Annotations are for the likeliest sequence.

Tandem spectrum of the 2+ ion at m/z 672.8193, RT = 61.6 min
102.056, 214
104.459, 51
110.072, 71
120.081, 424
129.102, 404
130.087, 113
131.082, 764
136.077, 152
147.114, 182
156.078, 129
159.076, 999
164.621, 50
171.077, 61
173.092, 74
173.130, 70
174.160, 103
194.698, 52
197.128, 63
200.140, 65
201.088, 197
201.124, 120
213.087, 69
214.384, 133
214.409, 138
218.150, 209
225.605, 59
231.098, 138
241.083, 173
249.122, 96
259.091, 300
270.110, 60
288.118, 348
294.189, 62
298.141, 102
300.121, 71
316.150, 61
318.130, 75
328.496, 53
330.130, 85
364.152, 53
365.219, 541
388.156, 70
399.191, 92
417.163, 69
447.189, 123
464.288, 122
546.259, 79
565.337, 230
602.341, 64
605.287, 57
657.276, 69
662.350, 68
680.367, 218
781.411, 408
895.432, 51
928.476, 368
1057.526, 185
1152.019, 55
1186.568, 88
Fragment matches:
147.114 y1
218.150 y2
365.219 y3
464.288 y4
565.337 y5
680.367 y6
781.411 y7
928.476 y8
1057.526 y9
1186.568 y10
159.076 b2
288.118 b3
417.163 b4
129.102 y1-H2O
130.087 y1-NH3
200.140 y2-H2O
201.124 y2-NH3
662.350 y6-H2O
270.110 b3-H2O
131.082 a2
173.092 internal-AE-CO
201.088 internal-AE
231.098 internal-EE-CO
241.083 internal-EE-H2O
249.122 internal-FT
259.091 internal-EE
298.141 internal-DTV-H2O
300.121 internal-TDT-H2O
316.150 internal-DTV
318.130 internal-TDT
330.130 internal-AEE
364.152 internal-FTD
102.056 imm. E
120.081 imm. F
Sequences that fit: {"SAEEFTDTVFAK": 0.99}
Mods: none
Theoretical neutral mass: 1343.6245 Da
Bonds covered: 10 of 11
Peptide ends: one end was not made by the enzyme
Residues whose order the peaks leave open: S1-A2

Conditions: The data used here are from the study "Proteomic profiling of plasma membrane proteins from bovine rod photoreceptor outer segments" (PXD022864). Species in the dataset: Bos taurus and Mus musculus. Enzyme: trypsin. Setup: Q Exactive HF, HCD.